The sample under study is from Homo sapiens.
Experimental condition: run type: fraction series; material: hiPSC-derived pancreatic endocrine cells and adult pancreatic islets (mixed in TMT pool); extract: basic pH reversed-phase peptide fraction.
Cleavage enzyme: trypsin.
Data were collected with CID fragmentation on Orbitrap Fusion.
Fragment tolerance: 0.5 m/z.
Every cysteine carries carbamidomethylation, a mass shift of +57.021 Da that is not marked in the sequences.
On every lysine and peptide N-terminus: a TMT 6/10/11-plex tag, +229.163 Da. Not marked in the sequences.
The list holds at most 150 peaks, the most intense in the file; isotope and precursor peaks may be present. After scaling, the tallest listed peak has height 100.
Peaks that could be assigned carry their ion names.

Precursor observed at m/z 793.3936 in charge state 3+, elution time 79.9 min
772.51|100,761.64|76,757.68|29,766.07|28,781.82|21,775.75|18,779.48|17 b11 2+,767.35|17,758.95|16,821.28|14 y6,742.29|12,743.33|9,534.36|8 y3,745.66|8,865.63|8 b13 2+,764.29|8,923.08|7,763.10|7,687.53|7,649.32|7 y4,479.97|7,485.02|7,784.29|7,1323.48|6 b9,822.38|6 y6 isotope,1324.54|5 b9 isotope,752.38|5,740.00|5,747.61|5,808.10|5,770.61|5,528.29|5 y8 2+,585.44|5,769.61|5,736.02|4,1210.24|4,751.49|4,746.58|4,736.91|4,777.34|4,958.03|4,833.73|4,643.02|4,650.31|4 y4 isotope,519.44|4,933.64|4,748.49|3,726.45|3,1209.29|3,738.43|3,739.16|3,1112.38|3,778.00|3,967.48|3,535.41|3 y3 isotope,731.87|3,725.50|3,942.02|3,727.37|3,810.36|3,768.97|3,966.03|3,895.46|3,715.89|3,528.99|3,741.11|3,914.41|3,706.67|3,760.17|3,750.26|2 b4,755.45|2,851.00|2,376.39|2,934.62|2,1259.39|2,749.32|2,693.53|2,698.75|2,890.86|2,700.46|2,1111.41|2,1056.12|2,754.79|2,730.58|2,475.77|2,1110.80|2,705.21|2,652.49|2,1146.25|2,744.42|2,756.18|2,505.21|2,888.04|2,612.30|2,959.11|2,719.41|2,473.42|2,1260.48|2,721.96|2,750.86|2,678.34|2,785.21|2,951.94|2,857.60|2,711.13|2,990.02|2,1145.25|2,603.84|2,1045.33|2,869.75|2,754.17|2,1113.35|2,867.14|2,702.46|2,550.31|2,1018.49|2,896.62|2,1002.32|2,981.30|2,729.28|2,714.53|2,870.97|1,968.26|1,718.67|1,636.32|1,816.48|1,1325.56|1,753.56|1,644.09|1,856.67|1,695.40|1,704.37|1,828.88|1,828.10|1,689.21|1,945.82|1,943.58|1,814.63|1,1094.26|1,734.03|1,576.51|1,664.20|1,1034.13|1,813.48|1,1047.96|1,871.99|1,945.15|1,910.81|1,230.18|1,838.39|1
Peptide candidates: {"IM(+15.99)LFTNEDNPHGN(+0.98)DSAK": 0.90}
Elemental formula: C96[13C]8H162N24[15N]2O35S
Share of listed intensity explained: 11%
Cleavages seen: 5 of 16
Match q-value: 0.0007
From protein: X-ray repair cross-complementing protein 6 (XRCC6, P12956)
Neutral mass: 2377.159 Da
Residues whose order the peaks leave open: I1-F4, T5-N9, P10-H11, G12-N13, S15-K17